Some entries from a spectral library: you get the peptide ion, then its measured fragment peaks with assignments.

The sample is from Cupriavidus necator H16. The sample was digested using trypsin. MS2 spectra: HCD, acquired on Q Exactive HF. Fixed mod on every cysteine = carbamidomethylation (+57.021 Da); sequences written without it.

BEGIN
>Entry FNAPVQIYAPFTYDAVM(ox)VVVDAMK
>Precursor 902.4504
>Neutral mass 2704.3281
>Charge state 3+
Product m/z	abundance	Ion
217.1336	3577	internal PF-CO
237.1234	1604
245.1284	2808	internal PF
247.1109	1833	internal VM(ox)
262.1186	5986	b2
278.1531	2231	y2
325.1869	6704	internal PVQ
328.1653	3291	internal PFT-H2O
333.1555	3162	b3
346.1772	4546	internal PFT
349.1901	3093	y3
380.1451	1923	internal TYD
438.2709	2751	internal PVQI
464.2169	5254	y4
563.2859	5581	y5
624.2665	6069	internal PFTYD
657.3353	2568	b6
662.3539	6968	y6
672.3722	3511	internal PVQIYA
695.3035	3757	internal PFTYDA
753.3923	2104	b7-NH3
761.4224	6543	y7
770.4199	5361	b7
844.4604	4651	y8-CH4SO
851.4135	2035	y15^2+
904.4555	2394
908.4578	10000	y8
916.4536	1915	b8-NH3
933.4832	2979	b8
943.5287	2646	y9-CH4SO
987.4943	2993	b9-NH3
1004.5204	6499	b9
1007.5267	5083	y9
1014.5655	1744	y10-CH4SO
1078.5648	3391	y10
1129.5930	2803	y11-CH4SO
1193.5908	4507	y11
1356.6545	2983	y12
1457.7015	2874	y13
1701.8237	2076	y15
END
Estimated probability: 0.99

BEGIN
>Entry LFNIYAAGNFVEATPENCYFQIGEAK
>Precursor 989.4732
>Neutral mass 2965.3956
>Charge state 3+
Product m/z	abundance	Ion
218.1500	1755	y2
227.1026	1909	internal PE
233.1647	1340	a2
242.1498	2920	internal QI
261.1598	1481	b2
298.1397	2286
313.1867	1449
341.1456	879	internal PEN
375.2026	4302	b3
383.2290	871
404.2140	3298	y4
411.2241	1432
460.2919	1383	a4
488.2862	1246	b4
517.2983	1528	y5
542.2935	894
626.3621	2556
645.3572	1277	y6
685.3624	1818
722.3881	853	b6
728.3321	5200	y12^2+
792.4247	1873	y7
800.3887	819
939.3666	920
955.4886	1490	y8
964.4905	875	b9
1052.4443	831
1111.5601	1840	b10
1115.5190	1189	y9
1138.9197	958
1229.5619	1809	y10
1260.1334	1075
1360.6434	907
1366.7192	876
1452.7300	1627
1455.6576	10000	y12
1502.2657	1076
1556.7050	1498	y13
1627.7400	784	y14
1756.7897	909	y15
END
Estimated probability: 0.99

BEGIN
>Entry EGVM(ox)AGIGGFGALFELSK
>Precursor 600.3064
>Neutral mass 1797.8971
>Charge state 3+
Product m/z	abundance	Ion
129.1024	2008	y1-H2O
136.0757	1279
147.1127	1702	y1
177.1024	2534	internal GF-CO
205.0973	1848	internal GF
233.1647	1254	internal LF-CO
234.1448	3901	y2
242.1496	1334	internal AGI
261.1599	1691	internal LF
262.1187	980	internal GGF
277.1184	2281	internal FE
323.6645	1278
347.2290	3508	y3
366.1735	1458
368.7156	920	y6^2+
390.2018	1819	internal LFE
415.1645	2374	b4-H2O
458.2625	1011	y4-H2O
476.2717	3484	y4
486.2009	1404	b5-H2O
497.2339	1040	b6-CH4SO
543.2231	3398	b6-H2O
561.2342	2244	b6
623.3401	10000	y5
656.3066	1204	b7-H2O
674.3174	1075	b7
713.3280	1038	b8-H2O
724.3622	1137	b9-CH4SO
736.4240	7539	y6
770.3494	2015	b9-H2O
788.3603	4817	b9
807.4626	3303	y7
864.4828	9946	y8
870.4668	1516
926.5339	963
969.5381	1410
992.4506	1002	b11
1001.5098	1006
1100.5767	1541
1125.5952	1013	y11
END
Estimated probability: 0.99

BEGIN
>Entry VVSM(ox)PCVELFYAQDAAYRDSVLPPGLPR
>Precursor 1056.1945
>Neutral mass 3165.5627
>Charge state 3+
Product m/z	abundance	Ion
217.0642	615	internal SM(ox)-H2O
235.0745	939	internal SM(ox)
258.0907	720	internal PC
268.1655	1076	b3-H2O
286.1758	1241	b3
316.1319	300
344.1273	850
357.1584	532	internal PCV
362.1374	323
389.2181	509
415.2007	1387	b4-H2O
433.2113	715	b4
486.2018	528	internal PCVE
599.2851	375	internal PCVEL
636.3824	711	y6
756.4193	915	y14^2+
877.9626	389	y16^2+
912.1263	1920
913.4782	1220	y17^2+
935.5681	576	y9
961.1371	362	y25^3+
995.0129	1614	y18^2+
1034.8624	1306	parent-CH4SO^3+
1068.5475	2058	y19^2+
1125.0894	1701	y20^2+
1181.1111	298
1189.6108	3017	y21^2+
1239.1447	1367	y22^2+
1260.6710	406
1261.6730	516
1319.1609	783	y23^2+
1347.6552	2742
1359.1808	363	y24-NH3^2+
1367.6881	10000	y24^2+
1430.6925	411
1452.7222	668	y26-CH4SO^2+
1484.7231	758	y26^2+
1494.6877	882
1511.8353	313	y14
1593.7544	327
END
Estimated probability: 0.99